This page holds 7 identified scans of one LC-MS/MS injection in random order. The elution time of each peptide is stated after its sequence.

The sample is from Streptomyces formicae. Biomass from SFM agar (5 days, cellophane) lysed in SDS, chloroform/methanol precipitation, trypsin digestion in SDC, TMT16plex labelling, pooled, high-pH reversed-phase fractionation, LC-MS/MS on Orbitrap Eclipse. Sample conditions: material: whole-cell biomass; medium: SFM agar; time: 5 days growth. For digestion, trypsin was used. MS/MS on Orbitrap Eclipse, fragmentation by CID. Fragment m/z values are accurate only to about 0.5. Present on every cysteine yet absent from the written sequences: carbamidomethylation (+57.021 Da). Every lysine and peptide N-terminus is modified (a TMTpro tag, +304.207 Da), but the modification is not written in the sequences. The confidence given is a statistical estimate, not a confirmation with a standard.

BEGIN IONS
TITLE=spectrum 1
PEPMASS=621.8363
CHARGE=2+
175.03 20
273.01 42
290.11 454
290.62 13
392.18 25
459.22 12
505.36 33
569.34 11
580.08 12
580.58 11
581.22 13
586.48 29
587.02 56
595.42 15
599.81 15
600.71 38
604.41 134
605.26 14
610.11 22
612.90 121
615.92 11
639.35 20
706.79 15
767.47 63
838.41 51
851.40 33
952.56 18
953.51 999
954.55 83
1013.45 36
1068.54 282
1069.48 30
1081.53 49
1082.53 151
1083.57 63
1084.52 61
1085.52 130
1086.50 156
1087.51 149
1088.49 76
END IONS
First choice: SLVYADDR
Confidence: 0.99
Competing matches: none found
Marked peaks: {"175.03": "y1", "273.01": "y2-NH3", "290.11": "y2", "392.18": "b1", "505.36": "b2", "586.48": "b3-H2O", "604.41": "b3", "605.26": "b3 isotope", "612.90": "parent-H2O^2+", "639.35": "y5", "767.47": "b4", "838.41": "b5", "851.40": "y7", "953.51": "b6", "954.55": "b6 isotope", "1068.54": "b7", "1069.48": "b7 isotope"}
Eluted at 53.3 min

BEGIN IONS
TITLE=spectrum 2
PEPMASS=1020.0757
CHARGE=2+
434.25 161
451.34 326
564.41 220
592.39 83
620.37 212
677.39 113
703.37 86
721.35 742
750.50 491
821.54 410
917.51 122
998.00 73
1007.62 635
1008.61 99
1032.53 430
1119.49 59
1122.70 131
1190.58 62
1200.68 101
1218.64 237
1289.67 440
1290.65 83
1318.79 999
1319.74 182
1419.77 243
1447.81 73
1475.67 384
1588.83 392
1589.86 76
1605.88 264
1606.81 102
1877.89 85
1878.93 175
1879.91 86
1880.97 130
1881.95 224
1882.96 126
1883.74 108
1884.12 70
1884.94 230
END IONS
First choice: EWTPVDSVAWLK
Confidence: 0.99
Competing matches: none found
Marked peaks: {"434.25": "b1", "451.34": "y1", "564.41": "y2", "592.39": "a2", "620.37": "b2", "703.37": "b3-H2O", "721.35": "b3", "750.50": "y3", "821.54": "y4", "917.51": "b5", "1007.62": "y6", "1008.61": "y6 isotope", "1032.53": "b6", "1119.49": "b7", "1122.70": "y7", "1190.58": "a8", "1200.68": "b8-H2O", "1218.64": "b8", "1289.67": "b9", "1290.65": "b9 isotope", "1318.79": "y9", "1319.74": "y9 isotope", "1419.77": "y10", "1447.81": "a10", "1475.67": "b10", "1588.83": "b11", "1589.86": "b11 isotope", "1605.88": "y11", "1606.81": "y11 isotope"}
Eluted at 97.3 min

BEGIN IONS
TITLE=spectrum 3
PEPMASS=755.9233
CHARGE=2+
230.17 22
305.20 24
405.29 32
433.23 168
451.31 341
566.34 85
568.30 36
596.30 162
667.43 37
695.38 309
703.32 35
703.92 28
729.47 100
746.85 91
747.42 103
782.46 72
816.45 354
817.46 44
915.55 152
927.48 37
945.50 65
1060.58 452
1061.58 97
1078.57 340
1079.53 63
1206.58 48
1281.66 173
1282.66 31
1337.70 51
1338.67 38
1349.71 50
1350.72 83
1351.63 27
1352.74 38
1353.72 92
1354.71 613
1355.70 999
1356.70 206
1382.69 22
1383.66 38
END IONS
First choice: QYVSYDK
Confidence: 0.99
Competing matches: none found
Marked peaks: {"405.29": "a1", "433.23": "b1", "451.31": "y1", "566.34": "y2", "568.30": "a2", "596.30": "b2", "667.43": "a3", "695.38": "b3", "729.47": "y3", "746.85": "parent-H2O^2+", "782.46": "b4", "816.45": "y4", "817.46": "y4 isotope", "915.55": "y5", "927.48": "b5-H2O", "945.50": "b5", "1060.58": "b6", "1078.57": "y6", "1079.53": "y6 isotope"}
Eluted at 54.3 min

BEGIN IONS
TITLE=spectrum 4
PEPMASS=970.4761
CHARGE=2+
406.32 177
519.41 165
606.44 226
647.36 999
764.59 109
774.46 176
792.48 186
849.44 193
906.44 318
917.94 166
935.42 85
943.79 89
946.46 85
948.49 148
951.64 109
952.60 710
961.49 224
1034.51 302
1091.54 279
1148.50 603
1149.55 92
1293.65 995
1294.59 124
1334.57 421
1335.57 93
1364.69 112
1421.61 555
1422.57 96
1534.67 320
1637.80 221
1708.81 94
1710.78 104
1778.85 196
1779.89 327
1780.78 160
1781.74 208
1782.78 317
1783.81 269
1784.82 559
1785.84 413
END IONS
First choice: TLSWGGGAGSDASGEAGR
Confidence: 0.99
Competing matches: none found
Marked peaks: {"406.32": "b1", "519.41": "b2", "606.44": "b3", "647.36": "y7", "764.59": "a4", "774.46": "b4-H2O", "792.48": "b4", "849.44": "y9 or b5", "906.44": "y10", "961.49": "parent-H2O^2+", "1034.51": "y12", "1091.54": "y13 or b9", "1148.50": "y14", "1149.55": "y14 isotope", "1293.65": "b11", "1294.59": "b11 isotope", "1334.57": "y15", "1335.57": "y15 isotope", "1364.69": "b12", "1421.61": "y16", "1422.57": "y16 isotope", "1534.67": "y17", "1637.80": "b15", "1708.81": "b16"}
Eluted at 60.6 min

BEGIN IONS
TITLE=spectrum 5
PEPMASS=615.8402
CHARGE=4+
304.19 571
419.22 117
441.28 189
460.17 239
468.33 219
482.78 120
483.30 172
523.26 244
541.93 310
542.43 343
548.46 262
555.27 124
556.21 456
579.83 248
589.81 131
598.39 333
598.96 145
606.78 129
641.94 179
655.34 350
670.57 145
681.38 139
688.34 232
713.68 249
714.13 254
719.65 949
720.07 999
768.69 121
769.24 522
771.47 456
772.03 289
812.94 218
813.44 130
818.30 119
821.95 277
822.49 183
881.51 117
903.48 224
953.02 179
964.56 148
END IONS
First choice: KVVFLSGSDTYVHDER
Confidence: 0.99
Competing matches: none found
Marked peaks: {"304.19": "y2", "419.22": "y3", "468.33": "b3^2+", "541.93": "b4^2+", "556.21": "y4", "589.81": "y10^2+", "598.39": "b5^2+", "641.94": "b6^2+", "655.34": "y5", "670.57": "b7^2+", "714.13": "b8^2+", "720.07": "b14^3+", "771.47": "b9^2+", "812.94": "y14^2+ or b10-H2O^2+", "818.30": "y6", "821.95": "b10^2+", "903.48": "b11^2+", "953.02": "b12^2+"}
Eluted at 66.5 min

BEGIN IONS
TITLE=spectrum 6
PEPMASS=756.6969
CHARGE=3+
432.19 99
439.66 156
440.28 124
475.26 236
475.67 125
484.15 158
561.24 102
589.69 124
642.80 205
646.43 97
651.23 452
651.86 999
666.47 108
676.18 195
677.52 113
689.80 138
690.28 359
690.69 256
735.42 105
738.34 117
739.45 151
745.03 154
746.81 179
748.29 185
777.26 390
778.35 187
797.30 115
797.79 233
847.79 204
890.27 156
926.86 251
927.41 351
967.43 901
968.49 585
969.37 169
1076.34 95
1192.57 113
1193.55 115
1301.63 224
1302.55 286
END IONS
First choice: METETAPQWLTDEEQR
Confidence: 0.99
Competing matches: none found
Marked peaks: {"432.19": "y3", "561.24": "y4", "651.23": "y10^2+", "676.18": "y5", "690.28": "b9^2+", "746.81": "b10^2+", "777.26": "y6", "778.35": "y6 isotope", "797.30": "b11^2+", "890.27": "y7", "967.43": "b6", "968.49": "b6 isotope", "1076.34": "y8", "1192.57": "b8", "1301.63": "y10"}
Eluted at 71.5 min

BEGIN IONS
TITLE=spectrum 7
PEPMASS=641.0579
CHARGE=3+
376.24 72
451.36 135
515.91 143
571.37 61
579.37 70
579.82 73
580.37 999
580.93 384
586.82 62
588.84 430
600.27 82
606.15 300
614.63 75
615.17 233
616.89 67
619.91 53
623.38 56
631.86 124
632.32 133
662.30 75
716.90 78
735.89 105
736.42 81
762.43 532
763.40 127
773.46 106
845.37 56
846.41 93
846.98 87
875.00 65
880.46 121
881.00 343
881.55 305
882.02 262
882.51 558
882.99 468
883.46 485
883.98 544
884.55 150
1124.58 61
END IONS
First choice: ALSADEFKK
Confidence: 0.99
Competing matches: none found
Marked peaks: {"376.24": "b1", "451.36": "y1", "571.37": "y4-H2O^2+", "580.37": "y4^2+", "716.90": "y7^2+", "735.89": "b8^2+", "762.43": "b5", "763.40": "b5 isotope", "773.46": "y8^2+"}
Eluted at 61.6 min